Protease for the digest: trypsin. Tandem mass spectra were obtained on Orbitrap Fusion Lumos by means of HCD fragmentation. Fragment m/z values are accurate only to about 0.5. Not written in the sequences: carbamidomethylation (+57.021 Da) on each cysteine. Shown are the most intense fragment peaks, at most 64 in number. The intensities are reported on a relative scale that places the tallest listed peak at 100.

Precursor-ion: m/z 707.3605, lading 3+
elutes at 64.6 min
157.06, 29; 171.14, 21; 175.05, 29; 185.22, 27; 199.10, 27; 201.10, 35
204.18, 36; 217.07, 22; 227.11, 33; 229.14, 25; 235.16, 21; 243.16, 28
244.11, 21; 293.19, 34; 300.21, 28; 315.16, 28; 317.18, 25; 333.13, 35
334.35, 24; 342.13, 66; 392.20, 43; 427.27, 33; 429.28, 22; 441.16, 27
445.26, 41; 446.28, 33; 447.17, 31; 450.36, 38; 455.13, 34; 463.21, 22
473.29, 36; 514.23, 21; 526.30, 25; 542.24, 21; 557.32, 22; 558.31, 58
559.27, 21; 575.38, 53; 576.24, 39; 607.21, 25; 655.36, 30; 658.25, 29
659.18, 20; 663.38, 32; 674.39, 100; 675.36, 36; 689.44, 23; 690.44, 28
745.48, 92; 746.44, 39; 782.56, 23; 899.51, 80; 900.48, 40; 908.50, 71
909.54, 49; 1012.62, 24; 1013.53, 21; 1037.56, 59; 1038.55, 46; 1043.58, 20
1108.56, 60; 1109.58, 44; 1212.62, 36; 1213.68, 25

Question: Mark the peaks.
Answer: 204.18 -> y_2, 333.13 -> y_3, 446.28 -> y_4, 575.38 -> y_5, 674.39 -> y_6, 745.48 -> y_7, 908.50 -> y_8, 1037.56 -> y_9, 1108.56 -> y_10, 427.27 -> b_4, 558.31 -> b_5, 655.36 -> b_6, 899.51 -> b_8, 450.36 -> b_8²⁺, 1012.62 -> b_9, 542.24 -> b_10²⁺, 1212.62 -> b_11, 607.21 -> b_11²⁺, 315.16 -> y_3-H2O, 429.28 -> y_4-NH3, 557.32 -> y_5-H2O, 559.27 -> b_5 isotope, 675.36 -> y_6 isotope, 746.44 -> y_7 isotope, 900.48 -> b_8 isotope, 909.54 -> y_8 isotope, 1038.55 -> y_9 isotope, 1109.58 -> y_10 isotope, 1213.68 -> b_11 isotope

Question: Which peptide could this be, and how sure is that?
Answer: IKNAMPEDIAEYAVEIEGK
Assignment confidence: 99%